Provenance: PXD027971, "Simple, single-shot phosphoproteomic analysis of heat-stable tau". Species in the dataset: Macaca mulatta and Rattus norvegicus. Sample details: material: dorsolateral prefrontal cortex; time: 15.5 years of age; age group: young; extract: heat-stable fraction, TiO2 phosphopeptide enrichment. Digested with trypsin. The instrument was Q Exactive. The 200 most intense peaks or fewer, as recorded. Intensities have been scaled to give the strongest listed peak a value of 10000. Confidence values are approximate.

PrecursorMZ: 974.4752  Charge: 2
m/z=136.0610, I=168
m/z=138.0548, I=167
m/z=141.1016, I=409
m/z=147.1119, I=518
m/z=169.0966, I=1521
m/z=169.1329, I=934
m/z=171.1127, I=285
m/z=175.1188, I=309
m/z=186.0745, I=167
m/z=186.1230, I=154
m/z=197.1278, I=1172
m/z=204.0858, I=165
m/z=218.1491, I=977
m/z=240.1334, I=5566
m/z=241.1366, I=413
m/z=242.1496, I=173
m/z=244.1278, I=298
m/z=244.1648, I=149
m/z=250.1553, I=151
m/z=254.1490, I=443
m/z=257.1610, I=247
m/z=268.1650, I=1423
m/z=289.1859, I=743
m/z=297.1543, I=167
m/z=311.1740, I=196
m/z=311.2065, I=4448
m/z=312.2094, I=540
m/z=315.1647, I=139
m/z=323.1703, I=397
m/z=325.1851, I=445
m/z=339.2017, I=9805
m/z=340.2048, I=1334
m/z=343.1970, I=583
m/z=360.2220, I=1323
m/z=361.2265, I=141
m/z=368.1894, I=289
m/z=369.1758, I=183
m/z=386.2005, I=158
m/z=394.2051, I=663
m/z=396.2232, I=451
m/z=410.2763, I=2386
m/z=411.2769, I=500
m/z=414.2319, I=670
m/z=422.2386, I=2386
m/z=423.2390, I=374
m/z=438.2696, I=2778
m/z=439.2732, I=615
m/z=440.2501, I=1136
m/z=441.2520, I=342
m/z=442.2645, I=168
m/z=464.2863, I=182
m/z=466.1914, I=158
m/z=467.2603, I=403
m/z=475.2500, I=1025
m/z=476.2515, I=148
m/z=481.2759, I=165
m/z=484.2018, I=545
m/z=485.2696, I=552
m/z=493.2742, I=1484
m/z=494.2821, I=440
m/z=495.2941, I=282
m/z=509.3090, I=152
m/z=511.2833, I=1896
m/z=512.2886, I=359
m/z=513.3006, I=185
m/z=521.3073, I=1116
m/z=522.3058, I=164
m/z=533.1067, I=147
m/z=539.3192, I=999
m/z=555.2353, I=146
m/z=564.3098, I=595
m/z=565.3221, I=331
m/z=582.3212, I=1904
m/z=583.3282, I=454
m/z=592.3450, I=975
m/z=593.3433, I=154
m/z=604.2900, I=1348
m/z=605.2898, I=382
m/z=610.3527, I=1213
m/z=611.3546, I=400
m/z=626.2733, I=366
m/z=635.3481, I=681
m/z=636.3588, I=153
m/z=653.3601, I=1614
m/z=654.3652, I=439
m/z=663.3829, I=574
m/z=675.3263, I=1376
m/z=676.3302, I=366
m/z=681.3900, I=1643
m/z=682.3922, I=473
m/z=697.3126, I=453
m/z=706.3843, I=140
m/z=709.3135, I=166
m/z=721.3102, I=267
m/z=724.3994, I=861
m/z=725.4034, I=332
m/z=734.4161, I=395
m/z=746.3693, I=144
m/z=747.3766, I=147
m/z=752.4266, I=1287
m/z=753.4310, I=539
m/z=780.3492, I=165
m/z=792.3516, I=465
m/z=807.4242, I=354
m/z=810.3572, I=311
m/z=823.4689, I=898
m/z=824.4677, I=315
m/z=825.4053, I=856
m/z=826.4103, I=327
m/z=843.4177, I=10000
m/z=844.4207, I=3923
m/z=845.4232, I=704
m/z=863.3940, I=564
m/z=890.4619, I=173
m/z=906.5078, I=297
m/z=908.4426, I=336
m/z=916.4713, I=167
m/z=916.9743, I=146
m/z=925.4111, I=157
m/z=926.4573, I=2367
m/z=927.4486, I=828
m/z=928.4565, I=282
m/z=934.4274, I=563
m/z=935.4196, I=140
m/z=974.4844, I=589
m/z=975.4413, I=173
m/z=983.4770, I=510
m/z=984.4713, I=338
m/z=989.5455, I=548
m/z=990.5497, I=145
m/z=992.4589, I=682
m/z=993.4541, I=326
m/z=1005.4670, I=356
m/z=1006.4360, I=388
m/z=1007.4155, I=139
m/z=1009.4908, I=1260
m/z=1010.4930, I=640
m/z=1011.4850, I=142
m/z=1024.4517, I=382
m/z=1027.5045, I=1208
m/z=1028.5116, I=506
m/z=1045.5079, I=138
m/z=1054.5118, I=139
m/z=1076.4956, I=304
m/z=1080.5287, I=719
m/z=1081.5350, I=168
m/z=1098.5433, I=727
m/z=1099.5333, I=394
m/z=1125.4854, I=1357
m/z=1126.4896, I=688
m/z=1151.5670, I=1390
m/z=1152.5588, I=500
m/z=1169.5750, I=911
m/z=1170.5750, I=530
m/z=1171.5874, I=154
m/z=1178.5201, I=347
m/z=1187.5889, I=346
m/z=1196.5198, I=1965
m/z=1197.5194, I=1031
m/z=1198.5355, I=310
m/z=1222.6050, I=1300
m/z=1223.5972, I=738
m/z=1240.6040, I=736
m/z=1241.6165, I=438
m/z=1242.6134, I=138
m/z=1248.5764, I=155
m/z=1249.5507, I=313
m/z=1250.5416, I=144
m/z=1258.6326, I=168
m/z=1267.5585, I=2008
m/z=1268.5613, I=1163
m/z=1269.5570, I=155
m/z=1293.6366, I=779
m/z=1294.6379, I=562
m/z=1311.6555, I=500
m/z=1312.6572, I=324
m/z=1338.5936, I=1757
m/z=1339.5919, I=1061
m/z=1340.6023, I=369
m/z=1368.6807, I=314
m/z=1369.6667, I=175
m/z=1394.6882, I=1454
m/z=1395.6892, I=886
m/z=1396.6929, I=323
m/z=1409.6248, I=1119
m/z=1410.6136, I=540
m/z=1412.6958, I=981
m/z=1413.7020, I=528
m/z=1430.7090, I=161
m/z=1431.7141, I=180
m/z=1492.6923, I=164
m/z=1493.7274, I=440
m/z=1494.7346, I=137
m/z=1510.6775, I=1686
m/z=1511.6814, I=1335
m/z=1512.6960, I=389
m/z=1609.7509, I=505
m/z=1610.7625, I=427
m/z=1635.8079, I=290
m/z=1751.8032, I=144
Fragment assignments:
147.1119,y1+
218.1491,y2+
289.1859,y3+
360.2220,y4+
475.2500,y5+
604.2900,y6+
675.3263,y7+
746.3693,y8+
843.4177,y9+
1125.4854,y11+
1196.5198,y12+
1267.5585,y13+
1338.5936,y14+
1409.6248,y15+
1510.6775,y16+
1609.7509,y17+
1751.8032,y19+
197.1278,b2+
268.1650,b3+
339.2017,b4+
438.2696,b5+
539.3192,b6+
610.3527,b7+
681.3900,b8+
752.4266,b9+
823.4689,b10+
343.1970,y4-NH3+
825.4053,y9-H2O+
926.4573,y10-H3PO4+
1006.4360,y10-H2O+
1007.4155,y10-NH3+
1027.5045,y11-H3PO4+
1098.5433,y12-H3PO4+
1178.5201,y12-H2O+
1169.5750,y13-H3PO4+
1249.5507,y13-H2O+
1240.6040,y14-H3PO4+
1311.6555,y15-H3PO4+
1412.6958,y16-H3PO4+
250.1553,b3-H2O+
521.3073,b6-H2O+
592.3450,b7-H2O+
663.3829,b8-H2O+
734.4161,b9-H2O+
906.5078,b11-H2O+
169.1329,a2+
311.2065,a4+
410.2763,a5+
141.1016,internal PA-CO
169.0966,internal PA
171.1127,internal AV
240.1334,internal PAA
242.1496,internal AAV
244.1278,internal TAA
315.1647,internal TAAA
369.1758,internal PAAE
440.2501,internal PAAVT
484.2018,internal PAAED
511.2833,internal PAAVTA
555.2353,internal PAAEDA
241.1366,internal PAA 13C
312.2094,a4+ 13C
340.2048,b4+ 13C
361.2265,y4+ 13C
411.2769,a5+ 13C
439.2732,b5+ 13C
441.2520,internal PAAVT 13C
476.2515,y5+ 13C
512.2886,internal PAAVTA 13C
522.3058,b6-H2O+ 13C
593.3433,b7-H2O+ 13C
605.2898,y6+ 13C
611.3546,b7+ 13C
676.3302,y7+ 13C
682.3922,b8+ 13C
753.4310,b9+ 13C
824.4677,b10+ 13C
826.4103,y9-H2O+ 13C
844.4207,y9+ 13C
845.4232,y9+ 13C2
1028.5116,y11-H3PO4+ 13C
1126.4896,y11+ 13C
1170.5750,y13-H3PO4+ 13C
1171.5874,y13-H3PO4+ 13C2
1197.5194,y12+ 13C
1241.6165,y14-H3PO4+ 13C
1242.6134,y14-H3PO4+ 13C2
1268.5613,y13+ 13C
1269.5570,y13+ 13C2
1312.6572,y15-H3PO4+ 13C
1339.5919,y14+ 13C
1340.6023,y14+ 13C2
1413.7020,y16-H3PO4+ 13C
1511.6814,y16+ 13C
1512.6960,y16+ 13C2
1610.7625,y17+ 13C
Putative peptide: VPAAVTAAAATT(+79.97)PAAEDAAAK
Assignment confidence: 0.98
Chemical formula: C80H135N22O32P; Backbone bonds with an ion: 18 of 20; Observed mass: 1946.936 Da; Peptide ends: one end was not made by the enzyme